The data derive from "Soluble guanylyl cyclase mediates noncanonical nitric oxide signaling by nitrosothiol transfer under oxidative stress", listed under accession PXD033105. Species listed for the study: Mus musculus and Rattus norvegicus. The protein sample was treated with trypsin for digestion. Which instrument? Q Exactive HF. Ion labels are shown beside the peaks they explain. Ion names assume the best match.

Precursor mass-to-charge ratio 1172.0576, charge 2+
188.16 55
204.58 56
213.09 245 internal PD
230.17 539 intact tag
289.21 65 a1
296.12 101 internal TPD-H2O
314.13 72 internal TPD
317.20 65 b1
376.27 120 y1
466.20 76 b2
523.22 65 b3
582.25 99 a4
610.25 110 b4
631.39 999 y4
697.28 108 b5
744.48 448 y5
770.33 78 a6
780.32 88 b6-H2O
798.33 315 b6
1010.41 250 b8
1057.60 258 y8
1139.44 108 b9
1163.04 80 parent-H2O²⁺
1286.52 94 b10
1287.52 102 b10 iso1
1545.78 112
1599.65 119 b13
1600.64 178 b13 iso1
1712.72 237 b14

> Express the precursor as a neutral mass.
2342.101 Da, where the mass equals 2 times (m/z − 1.00728).

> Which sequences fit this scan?
  [+229.1629]-SC[+45.9877]GSSTPDEFPTDIPGTK[+229.1629], 99%

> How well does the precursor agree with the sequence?
The calculated m/z equals 1172.0661; accordingly, the error equals -7.2 ppm.

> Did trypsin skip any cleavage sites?
No missed sites.

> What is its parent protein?
Eukaryotic translation initiation factor 2 subunit 3, X-linked (Eif2s3x, Q9Z0N1, Mus musculus), residues 104 to 121 (not unique: other genes encoding it, 1).